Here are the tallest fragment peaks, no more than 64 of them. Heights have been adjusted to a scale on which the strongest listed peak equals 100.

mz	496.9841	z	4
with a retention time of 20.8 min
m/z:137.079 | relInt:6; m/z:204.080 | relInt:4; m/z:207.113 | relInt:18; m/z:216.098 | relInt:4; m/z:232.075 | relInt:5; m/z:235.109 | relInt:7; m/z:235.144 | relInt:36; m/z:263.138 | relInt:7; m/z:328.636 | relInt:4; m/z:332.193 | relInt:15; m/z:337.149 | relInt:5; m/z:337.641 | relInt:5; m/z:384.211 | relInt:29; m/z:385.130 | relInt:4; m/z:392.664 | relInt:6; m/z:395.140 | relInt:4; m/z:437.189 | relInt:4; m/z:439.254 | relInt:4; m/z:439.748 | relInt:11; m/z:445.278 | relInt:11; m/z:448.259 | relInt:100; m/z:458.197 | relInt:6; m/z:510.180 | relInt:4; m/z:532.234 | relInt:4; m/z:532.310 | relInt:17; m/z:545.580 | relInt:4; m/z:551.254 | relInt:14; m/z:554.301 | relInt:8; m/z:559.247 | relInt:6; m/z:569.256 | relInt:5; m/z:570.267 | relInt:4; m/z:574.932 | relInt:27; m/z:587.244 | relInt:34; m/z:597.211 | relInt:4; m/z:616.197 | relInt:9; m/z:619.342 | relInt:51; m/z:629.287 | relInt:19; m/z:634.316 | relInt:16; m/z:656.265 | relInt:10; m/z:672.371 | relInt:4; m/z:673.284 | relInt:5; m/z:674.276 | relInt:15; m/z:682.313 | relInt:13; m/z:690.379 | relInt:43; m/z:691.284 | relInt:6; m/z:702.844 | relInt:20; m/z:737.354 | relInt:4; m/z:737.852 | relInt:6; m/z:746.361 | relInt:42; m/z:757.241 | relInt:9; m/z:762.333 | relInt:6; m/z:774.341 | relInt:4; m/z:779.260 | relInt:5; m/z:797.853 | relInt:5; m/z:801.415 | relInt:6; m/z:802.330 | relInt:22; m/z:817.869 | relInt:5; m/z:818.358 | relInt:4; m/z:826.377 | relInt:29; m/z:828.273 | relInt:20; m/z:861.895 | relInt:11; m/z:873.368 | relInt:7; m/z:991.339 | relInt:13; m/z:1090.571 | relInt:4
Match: VYAC[Carbamidomethyl]SHC[Carbamidomethyl]PDSRRTFTK
Probability: 99%
Alternatives: n/a
Mods: carbamidomethylation on C4 and carbamidomethylation on C7
Precursor error: +1.5 ppm
Source protein: Zinc finger protein 532 (ZNF532, Q9HCE3)
Residues whose order the peaks leave open: P8-D9, S10-K16
Peak assignments: int AC[Carbamidomethyl]-CO (204.08) | int YA-CO (207.11) | int AC[Carbamidomethyl] (232.08) | int YA (235.11) | a2 (235.14) | b2 (263.14) | int C[Carbamidomethyl]SH (385.13) | int YAC[Carbamidomethyl] (395.14) | y7-H2O^2+ (439.25) | y7-NH3^2+ (439.75) | y7^2+ (448.26) | int HC[Carbamidomethyl]PD (510.18) | y13^3+ (551.25) | y9^2+ (554.30) | y14^3+ (574.93) | y15^3+ (629.29) | y10^2+ (634.32) | y11^2+ (702.84) | y12-H2O^2+ (737.35) | y12-NH3^2+ (737.85) | y12^2+ (746.36) | y13-NH3^2+ (817.87) | y13^2+ (826.38) | y14^2+ (861.90) | y9-NH3 (1090.57)
Further peaks fit a co-eluting peptide: DDRAESQASSLGQK (3+, m/z 497.91): y3 (332.19) | y4 (445.28) | b4 (458.20) | y5 (532.31) | b5 (587.24) | y6 (619.34) | b6 (674.28) | y7 (690.38) | b7 (802.33) | b8 (873.37)

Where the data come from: Derived from Homo sapiens. The sample: strain: U2OS; treatment: untreated; time: 0 h; extract: His10-SUMO-2 conjugate purification (denaturing). The sample was digested using trypsin. Fragment ions were generated by HCD.